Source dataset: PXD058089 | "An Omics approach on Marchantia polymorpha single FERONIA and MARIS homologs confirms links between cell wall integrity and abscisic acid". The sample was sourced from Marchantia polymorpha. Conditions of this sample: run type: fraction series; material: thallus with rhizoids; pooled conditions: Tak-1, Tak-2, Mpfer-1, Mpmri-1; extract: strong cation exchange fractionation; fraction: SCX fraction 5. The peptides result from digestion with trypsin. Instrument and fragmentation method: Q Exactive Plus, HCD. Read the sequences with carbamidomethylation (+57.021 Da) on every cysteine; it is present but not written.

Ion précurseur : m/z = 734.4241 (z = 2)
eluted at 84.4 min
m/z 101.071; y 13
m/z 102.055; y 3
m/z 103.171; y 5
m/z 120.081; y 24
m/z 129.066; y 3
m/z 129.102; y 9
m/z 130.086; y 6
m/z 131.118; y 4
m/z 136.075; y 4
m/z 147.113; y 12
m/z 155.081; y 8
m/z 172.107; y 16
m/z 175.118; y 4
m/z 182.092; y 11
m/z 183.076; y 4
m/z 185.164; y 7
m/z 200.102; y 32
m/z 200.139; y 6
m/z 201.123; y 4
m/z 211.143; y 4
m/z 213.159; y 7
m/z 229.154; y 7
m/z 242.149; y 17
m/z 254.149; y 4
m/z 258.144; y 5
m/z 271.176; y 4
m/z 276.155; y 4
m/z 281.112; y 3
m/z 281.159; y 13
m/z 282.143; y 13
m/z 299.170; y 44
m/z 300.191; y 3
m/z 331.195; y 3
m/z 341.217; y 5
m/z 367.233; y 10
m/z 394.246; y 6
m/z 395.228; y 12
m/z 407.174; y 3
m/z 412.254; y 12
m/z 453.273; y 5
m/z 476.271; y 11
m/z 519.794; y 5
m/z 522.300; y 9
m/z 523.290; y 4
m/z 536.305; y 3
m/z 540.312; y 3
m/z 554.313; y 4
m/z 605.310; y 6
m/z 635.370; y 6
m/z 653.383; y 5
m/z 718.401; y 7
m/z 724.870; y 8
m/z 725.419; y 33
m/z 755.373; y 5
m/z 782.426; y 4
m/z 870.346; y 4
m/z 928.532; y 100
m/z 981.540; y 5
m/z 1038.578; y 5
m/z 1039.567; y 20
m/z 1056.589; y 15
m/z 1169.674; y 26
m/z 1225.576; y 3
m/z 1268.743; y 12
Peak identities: y(1) +K = 147.113 | y(2) +E = 276.155 | y(4) +TV = 476.271 | y(5) +E = 605.310 | y(6) +L = 718.401 | y(8) +PL = 928.532 | y(9) +Q = 1056.589 | y(10) +L = 1169.674 | y(11) +V = 1268.743 | b(2) +QA = 200.102 | b(3) +V = 299.170 | b(4) +L = 412.254 | b(5) +Q = 540.312 | y(1)-H2O = 129.102 | y(1)-NH3 = 130.086 | y(2)-H2O = 258.144 | y(9)-H2O = 1038.578 | y(9)-NH3 = 1039.567 | y(9)-H2O(2+) = 519.794 | b(2)-H2O = 182.092 | b(2)-NH3 = 183.076 | b(3)-H2O = 281.159 | b(3)-NH3 = 282.143 | b(4)-H2O = 394.246 | b(4)-NH3 = 395.228 | b(5)-H2O = 522.300 | b(5)-NH3 = 523.290 | a(1) = 101.071 | a(2) = 172.107 | a(3) = 271.176 | parent-H2O(2+) = 725.419 | int. VL-CO = 185.164 | int. TV = 201.123 | int. PL = 211.143 | int. VL = 213.159 | int. LQ = 242.149 | int. VLQ = 341.217 | int. PLLE = 453.273 | int. PLLET = 554.313 | int. PLLETV = 653.383 | Imm-E = 102.055
Top candidate: QAVLQPLLETVEK (confidence 99%)
Mods: none | Elemental formula: C66H114N16O21 | Calculated mass: 1466.8344 Da | Precursor error: -0.5 ppm | Cleavages seen: 9 of 12 | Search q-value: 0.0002 | Protein: Sacsin/Nov domain-containing protein (AXG93_2752s1060, A0A176VUX3) | Residues: 1159-1171 | Neutral mass: 1466.834 Da | Order not shown by the fragments: Q1-A2, P6-L7, T10-V11